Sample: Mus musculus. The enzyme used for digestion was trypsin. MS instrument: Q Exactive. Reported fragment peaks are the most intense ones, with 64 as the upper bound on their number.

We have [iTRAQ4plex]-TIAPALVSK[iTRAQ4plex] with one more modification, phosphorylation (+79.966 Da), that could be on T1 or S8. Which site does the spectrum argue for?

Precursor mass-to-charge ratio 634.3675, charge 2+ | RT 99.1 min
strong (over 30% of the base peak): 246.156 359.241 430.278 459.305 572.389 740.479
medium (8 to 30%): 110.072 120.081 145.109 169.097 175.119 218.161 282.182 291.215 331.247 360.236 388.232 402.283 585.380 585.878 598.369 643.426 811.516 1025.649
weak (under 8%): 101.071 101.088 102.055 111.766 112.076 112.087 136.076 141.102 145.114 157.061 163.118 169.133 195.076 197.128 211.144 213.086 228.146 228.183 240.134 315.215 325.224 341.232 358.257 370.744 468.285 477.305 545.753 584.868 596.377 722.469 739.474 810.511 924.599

With the modification at S8, the peptide reads [iTRAQ4plex]-TIAPALVS[Phospho]K[iTRAQ4plex]. On the basis of b1 at 246.156, b2 at 359.241 and b3 at 430.278, the site that fits is S8, not T1.

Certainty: secure
Marked peaks:
y6-98	740.48
b1	246.16
y3-98	459.31
b3	430.28
b2	359.24
y4-98	572.39
tag ion	145.11
y7-98	811.52
a1	218.16
y2-98	360.24
y1	291.22
y5-98	643.43
internal AP	169.10
b5	598.37
precursor-98(2+) isotope	585.88
precursor-98(2+)	585.38
internal IAP	282.18
a3	402.28
a2	331.25
y8-98	924.60
internal AP-28	141.10
b2-18	341.23
internal APA	240.13
y6-98(2+)	370.74